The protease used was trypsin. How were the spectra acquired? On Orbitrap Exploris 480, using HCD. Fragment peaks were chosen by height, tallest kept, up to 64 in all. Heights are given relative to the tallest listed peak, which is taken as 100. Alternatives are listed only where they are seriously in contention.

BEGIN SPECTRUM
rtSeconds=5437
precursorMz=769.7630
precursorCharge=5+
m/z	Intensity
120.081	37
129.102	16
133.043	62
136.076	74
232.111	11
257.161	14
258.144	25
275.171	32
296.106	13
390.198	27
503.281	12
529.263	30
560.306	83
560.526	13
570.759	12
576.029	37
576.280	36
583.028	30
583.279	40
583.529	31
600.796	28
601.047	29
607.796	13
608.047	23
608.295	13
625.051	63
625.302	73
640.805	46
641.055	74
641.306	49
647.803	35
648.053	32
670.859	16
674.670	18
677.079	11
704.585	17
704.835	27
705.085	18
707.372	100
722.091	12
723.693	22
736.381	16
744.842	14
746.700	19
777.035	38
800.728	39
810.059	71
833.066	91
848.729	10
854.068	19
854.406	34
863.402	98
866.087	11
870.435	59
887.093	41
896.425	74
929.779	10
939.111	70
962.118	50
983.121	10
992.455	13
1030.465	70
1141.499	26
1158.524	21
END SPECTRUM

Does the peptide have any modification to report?
Yes: carbamidomethylation on C2, carbamidomethylation on C14, carbamidomethylation on C18, carbamidomethylation on C20 and carbamidomethylation on C23.

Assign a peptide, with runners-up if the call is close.
1. VC[Carbamidomethyl]LERQRDAVLMPC[Carbamidomethyl]RHFC[Carbamidomethyl]VC[Carbamidomethyl]VQC[Carbamidomethyl]YFGLDQK, 99%

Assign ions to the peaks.
- y2, 275.171
- y3, 390.198
- y4, 503.281
- y5, 560.306
- y6, 707.372
- y7, 870.435
- y8, 1030.465
- y9, 1158.524
- b8²⁺, 529.263
- b11²⁺, 670.859
- b12²⁺, 736.381
- b16³⁺, 674.670
- b17³⁺, 723.693
- b18³⁺, 777.035
- b19³⁺, 810.059
- b20³⁺, 863.402
- b21³⁺, 896.425
- b22³⁺, 939.111
- b23³⁺, 992.455
- y1-H2O, 129.102
- y2-H2O, 257.161
- y2-NH3, 258.144
- y9-NH3, 1141.499
- y9-H2O²⁺, 570.759
- b5-NH3, 641.306
- a2, 232.111
- immonium F, 120.081
- immonium C(cam), 133.043
- immonium Y, 136.076

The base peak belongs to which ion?
m/z 707.372 is labelled y6, which refers to the last 6 residues (FGLDQK), charge 1+.

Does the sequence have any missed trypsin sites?
3 skipped, after R5, R7 and R15.

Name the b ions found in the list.
b8, b11, b12, b16, b17, b18, b19, b20, b21, b22 and b23.